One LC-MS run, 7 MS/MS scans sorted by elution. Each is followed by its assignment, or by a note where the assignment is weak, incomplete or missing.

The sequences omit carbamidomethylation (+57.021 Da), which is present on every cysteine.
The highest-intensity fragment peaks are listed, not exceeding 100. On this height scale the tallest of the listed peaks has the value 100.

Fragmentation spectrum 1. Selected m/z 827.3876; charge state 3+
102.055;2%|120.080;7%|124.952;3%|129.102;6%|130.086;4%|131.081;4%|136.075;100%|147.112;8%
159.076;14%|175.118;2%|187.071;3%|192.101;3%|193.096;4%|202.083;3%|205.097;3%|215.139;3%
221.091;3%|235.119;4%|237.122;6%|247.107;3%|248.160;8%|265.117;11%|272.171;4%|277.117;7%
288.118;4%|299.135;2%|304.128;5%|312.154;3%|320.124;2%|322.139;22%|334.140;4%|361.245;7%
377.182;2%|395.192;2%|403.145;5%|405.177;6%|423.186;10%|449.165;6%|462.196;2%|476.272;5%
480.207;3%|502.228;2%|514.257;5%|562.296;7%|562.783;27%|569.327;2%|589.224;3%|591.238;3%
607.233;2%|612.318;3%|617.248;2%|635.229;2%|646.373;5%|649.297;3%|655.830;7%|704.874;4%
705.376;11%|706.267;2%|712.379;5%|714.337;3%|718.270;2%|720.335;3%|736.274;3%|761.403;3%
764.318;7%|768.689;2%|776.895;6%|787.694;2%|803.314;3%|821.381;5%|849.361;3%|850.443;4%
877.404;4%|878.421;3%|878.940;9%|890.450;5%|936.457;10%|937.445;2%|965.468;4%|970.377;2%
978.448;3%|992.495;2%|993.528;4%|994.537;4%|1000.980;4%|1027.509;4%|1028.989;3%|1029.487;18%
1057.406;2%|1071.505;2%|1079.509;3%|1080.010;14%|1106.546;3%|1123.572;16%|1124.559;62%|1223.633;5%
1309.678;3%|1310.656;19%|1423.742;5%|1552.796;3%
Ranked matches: {"TGYTGEDGFEISVPHEN[Deamidated]AVDLTK": 0.99}
Theoretical neutral mass: 2479.1391 Da
Mass error: +0.8 ppm
Protein: Aminomethyltransferase, mitochondrial (AXG93_1474s1190, A0A176WBQ4)
Organism: Marchantia polymorpha
Fragment assignments: 102.055 imm(E) | 120.080 imm(F) | 129.102 y(1)-H2O | 130.086 y(1)-NH3 | 131.081 a(2) | 136.075 imm(Y) | 147.112 y(1) | 159.076 b(2) | 187.071 int GE | 193.096 int GY-CO | 205.097 int GF | 215.139 int LT | 221.091 int GY | 235.119 int PH | 237.122 int YT-CO | 247.107 int YT-H2O | 248.160 y(2) | 265.117 int YT | 277.117 int FE | 288.118 int TGE | 304.128 b(3)-H2O | 320.124 int DGF | 322.139 b(3) | 334.140 int GFE | 361.245 y(3) | 395.192 a(4) | 403.145 int TGED | 405.177 b(4)-H2O | 423.186 b(4) | 449.165 int EDGF | 462.196 b(5)-H2O | 476.272 y(4) | 480.207 b(5) | 514.257 y(9)^2 | 562.783 y(10)^2 | 591.238 b(6)-H2O | 612.318 y(11)^2 | 646.373 y(6) | 649.297 int PHEN[Deamidated]AV | 655.830 y(12)^2 | 706.267 b(7)-H2O | 712.379 y(13)^2 | 761.403 y(7) | 776.895 y(14)^2 | 821.381 precursor-H2O^3 | 850.443 y(15)^2 | 878.940 y(16)^2 | 890.450 y(8) | 936.457 y(17)^2 | 1000.980 y(18)^2 | 1027.509 y(9) | 1029.487 y(19)^2 | 1057.406 b(10) | 1071.505 y(20)-NH3^2 | 1080.010 y(20)^2 | 1106.546 y(10)-H2O | 1124.559 y(10) | 1223.633 y(11) | 1310.656 y(12) | 1423.742 y(13) | 1552.796 y(14)

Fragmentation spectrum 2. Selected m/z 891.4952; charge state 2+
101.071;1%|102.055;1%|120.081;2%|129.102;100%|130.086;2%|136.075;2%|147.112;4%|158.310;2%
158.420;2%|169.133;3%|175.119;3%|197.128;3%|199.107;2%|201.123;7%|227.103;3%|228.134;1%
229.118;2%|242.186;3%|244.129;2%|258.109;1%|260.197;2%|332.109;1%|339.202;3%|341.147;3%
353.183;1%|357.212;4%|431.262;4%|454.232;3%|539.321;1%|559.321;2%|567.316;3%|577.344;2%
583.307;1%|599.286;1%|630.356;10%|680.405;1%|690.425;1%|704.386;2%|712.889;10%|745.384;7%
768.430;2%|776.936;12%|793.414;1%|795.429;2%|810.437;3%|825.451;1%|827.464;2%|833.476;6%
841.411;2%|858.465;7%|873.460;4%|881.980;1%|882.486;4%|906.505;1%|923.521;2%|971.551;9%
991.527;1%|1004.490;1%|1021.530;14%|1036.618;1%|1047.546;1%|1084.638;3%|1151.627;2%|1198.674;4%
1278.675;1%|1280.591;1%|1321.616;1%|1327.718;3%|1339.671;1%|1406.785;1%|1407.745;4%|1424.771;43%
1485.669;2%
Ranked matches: {"DLKPENLLLDAQGNLK with an M+1 precursor": 0.99}
Theoretical neutral mass: 1779.9731 Da
Protein: non-specific serine/threonine protein kinase (AXG93_267s1010, A0A176VKX4)
Organism: Marchantia polymorpha
Fragment assignments: 101.071 imm(Q) | 102.055 imm(E) | 129.102 y(1)-H2O | 130.086 y(1)-NH3 | 147.112 y(1) | 199.107 int PE-CO | 201.123 a(2) | 227.103 int PE | 228.134 int NL | 229.118 b(2) | 242.186 y(2)-H2O | 260.197 y(2) | 339.202 b(3)-H2O | 341.147 int PEN | 357.212 b(3) | 431.262 y(4) | 454.232 int PENL | 559.321 y(5) | 567.316 b(10)-H2O^2 | 583.307 b(5) | 630.356 y(6) | 712.889 y(13)^2 | 745.384 y(7) | 768.430 y(14)-NH3^2 | 776.936 y(14)^2 | 793.414 b(7)-NH3 | 810.437 b(7) | 833.476 y(15)^2 | 858.465 y(8) | 881.980 precursor-H2O^2 | 882.486 precursor-NH3^2 | 923.521 b(8) | 971.551 y(9) | 1084.638 y(10) | 1151.627 b(10) | 1198.674 y(11) | 1327.718 y(12) | 1407.745 b(13) | 1424.771 y(13)

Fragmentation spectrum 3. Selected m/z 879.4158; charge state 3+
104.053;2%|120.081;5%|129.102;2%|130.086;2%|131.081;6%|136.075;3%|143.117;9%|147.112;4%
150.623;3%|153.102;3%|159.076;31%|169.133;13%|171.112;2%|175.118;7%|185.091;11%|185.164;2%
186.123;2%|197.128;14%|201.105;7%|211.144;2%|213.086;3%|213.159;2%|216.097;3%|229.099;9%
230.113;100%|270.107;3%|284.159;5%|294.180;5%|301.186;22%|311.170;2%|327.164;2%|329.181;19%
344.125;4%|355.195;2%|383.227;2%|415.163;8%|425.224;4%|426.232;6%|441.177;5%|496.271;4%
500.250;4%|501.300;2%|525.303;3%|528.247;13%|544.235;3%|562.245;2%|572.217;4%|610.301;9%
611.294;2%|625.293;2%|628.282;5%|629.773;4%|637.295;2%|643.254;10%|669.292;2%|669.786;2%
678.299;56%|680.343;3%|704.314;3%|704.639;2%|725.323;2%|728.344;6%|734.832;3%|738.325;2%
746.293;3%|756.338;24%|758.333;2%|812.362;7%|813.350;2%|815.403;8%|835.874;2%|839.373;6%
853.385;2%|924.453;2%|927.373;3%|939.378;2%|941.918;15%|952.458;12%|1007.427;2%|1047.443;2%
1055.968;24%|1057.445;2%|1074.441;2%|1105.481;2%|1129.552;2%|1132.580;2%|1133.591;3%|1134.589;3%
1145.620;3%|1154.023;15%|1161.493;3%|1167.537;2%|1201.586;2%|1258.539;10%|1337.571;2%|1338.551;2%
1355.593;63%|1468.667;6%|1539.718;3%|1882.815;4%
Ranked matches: {"SAAVPVPMPDMALPPSFDSDNPSHR with an M+1 precursor": 0.99}
Theoretical neutral mass: 2634.2207 Da
Protein: AIG1-type G domain-containing protein (AXG93_3296s1110, A0A176WM66)
Organism: Marchantia polymorpha
Fragment assignments: 104.053 imm(M) | 120.081 imm(F) | 131.081 a(2) | 143.117 int AV-CO | 159.076 b(2) | 169.133 int VP-CO | 171.112 int AV | 175.118 y(1) | 185.091 int PS | 197.128 int VP | 201.105 int PM-CO | 211.144 int LP | 213.086 int PD | 229.099 int PM | 230.113 b(3) | 294.180 int PVP | 301.186 a(4) | 311.170 b(4)-H2O | 329.181 b(4) | 344.125 int MPD | 415.163 int PDMA | 426.232 b(5) | 441.177 int PMPD | 496.271 y(4) | 525.303 b(6) | 528.247 int PDMAL | 544.235 int PPSFD | 572.217 int PMPDM | 610.301 y(5) | 629.773 y(11)^2 | 637.295 int PVPMPD | 643.254 int PMPDMA | 669.292 y(12)-H2O^2 | 669.786 y(12)-NH3^2 | 678.299 y(12)^2 | 725.323 y(6) | 734.832 y(13)^2 | 812.362 y(7) | 835.874 y(15)^2 | 927.373 y(8) | 941.918 y(17)^2 | 1007.427 y(18)^2 | 1047.443 y(19)-NH3^2 | 1055.968 y(19)^2 | 1057.445 y(9)-NH3 | 1074.441 y(9) | 1105.481 y(20)^2 | 1154.023 y(21)^2 | 1161.493 y(10) | 1167.537 b(12) | 1258.539 y(11) | 1337.571 y(12)-H2O | 1338.551 y(12)-NH3 | 1355.593 y(12) | 1468.667 y(13) | 1539.718 y(14) | 1882.815 y(17)

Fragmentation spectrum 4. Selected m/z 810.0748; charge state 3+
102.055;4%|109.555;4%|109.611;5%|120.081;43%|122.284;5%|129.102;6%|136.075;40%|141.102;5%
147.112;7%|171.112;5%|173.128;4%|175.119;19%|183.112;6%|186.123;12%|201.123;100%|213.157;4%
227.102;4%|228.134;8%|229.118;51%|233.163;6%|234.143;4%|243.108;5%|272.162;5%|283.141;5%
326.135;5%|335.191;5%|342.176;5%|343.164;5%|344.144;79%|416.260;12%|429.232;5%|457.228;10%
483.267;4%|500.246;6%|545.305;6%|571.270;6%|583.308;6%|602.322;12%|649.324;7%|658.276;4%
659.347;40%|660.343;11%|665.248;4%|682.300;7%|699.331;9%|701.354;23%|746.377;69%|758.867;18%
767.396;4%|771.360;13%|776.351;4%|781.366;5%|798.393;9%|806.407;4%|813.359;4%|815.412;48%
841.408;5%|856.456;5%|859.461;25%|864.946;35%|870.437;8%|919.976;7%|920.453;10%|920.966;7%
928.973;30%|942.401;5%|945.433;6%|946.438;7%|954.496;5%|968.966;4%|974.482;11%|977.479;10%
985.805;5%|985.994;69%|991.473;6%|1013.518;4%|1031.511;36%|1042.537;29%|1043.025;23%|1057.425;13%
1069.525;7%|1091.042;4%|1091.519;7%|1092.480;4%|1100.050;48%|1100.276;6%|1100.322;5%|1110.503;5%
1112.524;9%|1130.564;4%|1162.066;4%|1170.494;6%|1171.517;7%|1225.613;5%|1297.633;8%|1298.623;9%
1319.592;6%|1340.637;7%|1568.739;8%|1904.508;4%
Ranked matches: {"DLDLNQVLDRDVGDLSGGELQR with an M+1 precursor": 0.99}
Theoretical neutral mass: 2426.2037 Da
Protein: ABC transporter E family member 2 (AXG93_242s1020, A0A176VNR2)
Organism: Marchantia polymorpha
Fragment assignments: 102.055 imm(E) | 175.119 y(1) | 201.123 a(2) | 213.157 int VL | 228.134 int LN | 229.118 b(2) | 243.108 int NQ | 326.135 b(3)-H2O | 342.176 int NQV | 344.144 b(3) | 416.260 y(3) | 429.232 a(4) | 457.228 b(4) | 500.246 int LDRD | 545.305 y(4) | 571.270 b(5) | 602.322 y(5) | 649.324 b(11)^2 | 659.347 y(6) | 682.300 b(6)-NH3 | 699.331 b(6) | 701.354 y(13)^2 | 746.377 y(7) | 758.867 y(14)^2 | 781.366 b(7)-NH3 | 798.393 b(7) | 806.407 y(15)-H2O^2 | 815.412 y(15)^2 | 859.461 y(8) | 864.946 y(16)^2 | 919.976 y(17)-H2O^2 | 920.453 y(17)-NH3^2 | 928.973 y(17)^2 | 974.482 y(9) | 977.479 y(18)-NH3^2 | 985.994 y(18)^2 | 1031.511 y(10) | 1042.537 y(19)^2 | 1091.042 y(20)-H2O^2 | 1100.050 y(20)^2 | 1130.564 y(11) | 1297.633 b(11) | 1568.739 b(14)

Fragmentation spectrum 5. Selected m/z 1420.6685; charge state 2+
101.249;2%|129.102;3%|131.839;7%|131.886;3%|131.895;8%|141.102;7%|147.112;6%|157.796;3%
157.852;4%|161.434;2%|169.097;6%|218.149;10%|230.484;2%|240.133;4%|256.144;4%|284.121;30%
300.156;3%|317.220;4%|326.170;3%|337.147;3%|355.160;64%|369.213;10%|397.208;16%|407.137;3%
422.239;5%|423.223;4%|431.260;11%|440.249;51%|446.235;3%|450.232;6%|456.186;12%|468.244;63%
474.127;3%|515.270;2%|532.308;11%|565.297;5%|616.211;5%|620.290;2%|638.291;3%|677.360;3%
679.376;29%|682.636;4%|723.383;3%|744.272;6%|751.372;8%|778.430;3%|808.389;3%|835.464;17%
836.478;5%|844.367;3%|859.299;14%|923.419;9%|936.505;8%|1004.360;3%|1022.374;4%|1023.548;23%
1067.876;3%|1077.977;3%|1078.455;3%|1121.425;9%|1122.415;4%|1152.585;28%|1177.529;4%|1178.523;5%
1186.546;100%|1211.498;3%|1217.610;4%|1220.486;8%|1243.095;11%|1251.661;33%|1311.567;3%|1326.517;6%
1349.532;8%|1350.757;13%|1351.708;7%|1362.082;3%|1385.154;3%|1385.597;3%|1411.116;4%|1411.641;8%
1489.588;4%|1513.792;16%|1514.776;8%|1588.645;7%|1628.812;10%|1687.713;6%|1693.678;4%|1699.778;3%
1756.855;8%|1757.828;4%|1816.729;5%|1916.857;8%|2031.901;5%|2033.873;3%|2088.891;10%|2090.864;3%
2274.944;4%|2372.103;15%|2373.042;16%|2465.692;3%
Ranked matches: {"APADIPWGDCGADYVVESTGVFTNVAK with an M+1 precursor": 0.99}
Theoretical neutral mass: 2838.3171 Da
Protein: Glyceraldehyde-3-phosphate dehydrogenase (AXG93_4666s1030, A0A176W3A2)
Organism: Marchantia polymorpha
Fragment assignments: 129.102 y(1)-H2O | 141.102 a(2) | 147.112 y(1) | 169.097 b(2) | 218.149 y(2) | 240.133 b(3) | 284.121 int PAD | 300.156 int ADI | 317.220 y(3) | 326.170 int DIP | 337.147 b(4)-H2O | 355.160 b(4) | 397.208 int PADI | 431.260 y(4) | 440.249 a(5) | 450.232 b(5)-H2O | 456.186 int PWGD | 468.244 b(5) | 532.308 y(5) | 565.297 b(6) | 679.376 y(6) | 723.383 a(7) | 751.372 b(7) | 808.389 b(8) | 835.464 y(8) | 923.419 b(9) | 936.505 y(9) | 1023.548 y(10) | 1152.585 y(11) | 1177.529 y(22)-H2O^2 | 1186.546 y(22)^2 | 1211.498 b(12) | 1243.095 y(23)^2 | 1251.661 y(12) | 1326.517 b(13) | 1411.641 precursor-NH3^2 | 1489.588 b(14) | 1513.792 y(14) | 1588.645 b(15) | 1628.812 y(15) | 1687.713 b(16) | 1756.855 y(17) | 2031.901 y(19) | 2372.103 y(22)

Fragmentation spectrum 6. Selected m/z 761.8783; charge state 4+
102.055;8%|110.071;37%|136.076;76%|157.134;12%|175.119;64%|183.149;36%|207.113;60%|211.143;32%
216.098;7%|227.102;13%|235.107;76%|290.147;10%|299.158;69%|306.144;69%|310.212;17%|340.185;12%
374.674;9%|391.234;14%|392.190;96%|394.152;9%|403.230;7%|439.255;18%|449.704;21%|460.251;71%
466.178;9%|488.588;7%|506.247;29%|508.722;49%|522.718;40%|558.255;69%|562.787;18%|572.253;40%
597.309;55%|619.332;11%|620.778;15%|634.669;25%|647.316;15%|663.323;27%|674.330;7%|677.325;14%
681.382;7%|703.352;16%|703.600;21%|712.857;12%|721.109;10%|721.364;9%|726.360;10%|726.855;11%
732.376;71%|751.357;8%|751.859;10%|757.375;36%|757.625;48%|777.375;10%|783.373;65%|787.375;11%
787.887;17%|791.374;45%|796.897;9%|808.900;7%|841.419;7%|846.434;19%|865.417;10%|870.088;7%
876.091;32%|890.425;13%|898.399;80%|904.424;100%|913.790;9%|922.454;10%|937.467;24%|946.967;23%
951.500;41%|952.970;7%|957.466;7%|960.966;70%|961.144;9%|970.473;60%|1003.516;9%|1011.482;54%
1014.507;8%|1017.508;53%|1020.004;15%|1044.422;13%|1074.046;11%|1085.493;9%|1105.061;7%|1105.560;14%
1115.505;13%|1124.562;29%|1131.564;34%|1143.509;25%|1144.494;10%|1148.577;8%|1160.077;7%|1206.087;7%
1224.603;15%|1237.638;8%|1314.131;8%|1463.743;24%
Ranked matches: none found

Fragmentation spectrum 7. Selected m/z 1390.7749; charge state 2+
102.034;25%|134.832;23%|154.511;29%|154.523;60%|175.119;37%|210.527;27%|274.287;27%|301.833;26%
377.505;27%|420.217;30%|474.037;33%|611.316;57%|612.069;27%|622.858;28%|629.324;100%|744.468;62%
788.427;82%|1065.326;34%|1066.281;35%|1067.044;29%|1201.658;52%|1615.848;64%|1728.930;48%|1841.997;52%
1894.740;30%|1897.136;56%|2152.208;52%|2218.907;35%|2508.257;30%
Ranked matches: {"TTQLNAPLVIIAEDVSGEALATLVVNK with an M+1 precursor": 0.60, "anything else": 0.40}
Fragment assignments: 611.316 b(6)-H2O | 629.324 b(6) | 744.468 y(7) | 1201.658 y(12) | 1615.848 y(16) | 1728.930 y(17) | 1841.997 y(18)

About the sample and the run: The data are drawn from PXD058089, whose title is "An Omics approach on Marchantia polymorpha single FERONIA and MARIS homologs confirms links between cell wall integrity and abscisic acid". The material is from Marchantia polymorpha. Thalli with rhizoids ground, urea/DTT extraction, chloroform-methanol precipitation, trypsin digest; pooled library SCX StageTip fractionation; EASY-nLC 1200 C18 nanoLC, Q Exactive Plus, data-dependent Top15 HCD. Conditions of this sample: run type: fraction series; material: thallus with rhizoids; pooled conditions: Tak-1, Tak-2, Mpfer-1, Mpmri-1; extract: strong cation exchange fractionation; fraction: SCX fraction 6. Proteolysis was carried out with trypsin. These are HCD spectra acquired on Q Exactive Plus.